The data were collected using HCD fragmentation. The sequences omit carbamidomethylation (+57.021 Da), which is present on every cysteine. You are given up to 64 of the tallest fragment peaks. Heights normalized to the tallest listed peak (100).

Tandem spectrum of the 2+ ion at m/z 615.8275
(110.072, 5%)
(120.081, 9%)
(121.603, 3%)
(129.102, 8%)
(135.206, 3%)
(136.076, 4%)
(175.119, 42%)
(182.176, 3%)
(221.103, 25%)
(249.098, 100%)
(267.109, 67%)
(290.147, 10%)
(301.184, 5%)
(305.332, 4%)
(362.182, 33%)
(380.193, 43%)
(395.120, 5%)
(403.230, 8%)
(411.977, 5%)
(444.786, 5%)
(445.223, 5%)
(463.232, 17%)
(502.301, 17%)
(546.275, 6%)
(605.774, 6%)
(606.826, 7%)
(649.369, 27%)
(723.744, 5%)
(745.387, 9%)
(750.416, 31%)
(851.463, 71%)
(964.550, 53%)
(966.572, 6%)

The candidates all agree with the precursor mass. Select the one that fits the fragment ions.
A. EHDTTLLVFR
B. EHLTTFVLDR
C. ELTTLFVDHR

Choose B, EHLTTFVLDR. The b and y ion matches total 3 for A, 10 for B and 2 for C.

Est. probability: 99%
Assignments: y1 at 175.119, y2 at 290.147, y3 at 403.230, y4 at 502.301, y5 at 649.369, y6 at 750.416, y7 at 851.463, y8 at 964.550, b2 at 267.109, b3 at 380.193, b2-H2O at 249.098, b3-H2O at 362.182, b4-H2O at 463.232, precursor-H2O++ at 606.826, Imm-H at 110.072, Imm-F at 120.081